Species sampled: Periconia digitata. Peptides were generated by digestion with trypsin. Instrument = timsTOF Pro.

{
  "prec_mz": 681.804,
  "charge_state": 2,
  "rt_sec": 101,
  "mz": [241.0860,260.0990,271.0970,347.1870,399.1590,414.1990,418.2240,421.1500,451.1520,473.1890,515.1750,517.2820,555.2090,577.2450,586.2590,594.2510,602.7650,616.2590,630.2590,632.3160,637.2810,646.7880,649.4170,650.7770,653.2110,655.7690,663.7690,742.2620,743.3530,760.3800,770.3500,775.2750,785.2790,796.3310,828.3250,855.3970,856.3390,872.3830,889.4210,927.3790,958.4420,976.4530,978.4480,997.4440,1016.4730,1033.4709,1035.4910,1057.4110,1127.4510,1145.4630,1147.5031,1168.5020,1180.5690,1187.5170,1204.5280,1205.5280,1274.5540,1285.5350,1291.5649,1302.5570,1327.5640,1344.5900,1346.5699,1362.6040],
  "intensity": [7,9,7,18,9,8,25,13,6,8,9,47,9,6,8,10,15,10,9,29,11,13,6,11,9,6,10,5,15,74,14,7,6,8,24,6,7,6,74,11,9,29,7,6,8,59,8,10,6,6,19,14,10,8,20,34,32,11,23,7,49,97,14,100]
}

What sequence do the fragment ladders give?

Precursor m/z = 681.804, charge = 2+, neutral mass = 1361.593 Da.

y-ion series, C-terminus onward, starting at 19.018 (water plus a proton):
y? 347.1870: +328.1692 = unidentified residues
y? 418.2240: +71.0370 = A
y? 632.3160: +214.0920 = a gap that fits D + V (order open)
y? 760.3800: +128.0640 = Q
y? 889.4210: +129.0410 = E
y? 976.4530: +87.0320 = S
y? 1033.4709: +57.0179 = G
y? 1147.5031: +114.0322 = N
y? 1204.5280: +57.0249 = G
y? 1291.5649: +87.0369 = S
Going from the last y ion to the whole peptide (MH+): 71.04 = A

What the steps support is ASGNGSEQ(214.0920 Da)A(328.1692 Da); they leave the rest open.

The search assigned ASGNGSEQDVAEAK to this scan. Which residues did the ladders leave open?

214.0920 Da is DV, whose residues add up to 214.095.
328.1692 Da is EAK, whose residues add up to 328.175.
Whole peptide: calculated 1361.606 Da, measured 1361.593.

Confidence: 99%
Interpreted peaks:
* 347.1870 = y3
* 418.2240 = y4
* 632.3160 = y6
* 760.3800 = y7
* 889.4210 = y8
* 976.4530 = y9
* 1033.4709 = y10
* 1147.5031 = y11
* 1204.5280 = y12
* 602.7650 = y12++
* 1291.5649 = y13
* 1145.4630 = b12
* 743.3530 = y7-NH3
* 872.3830 = y8-NH3
* 958.4420 = y9-H2O
* 1187.5170 = y12-NH3
* 594.2510 = y12-NH3++
* 1274.5540 = y13-NH3
* 637.2810 = y13-H2O++
* 828.3250 = b9-H2O
* 927.3790 = b10-H2O
* 1127.4510 = b12-H2O
* 1362.6040 = p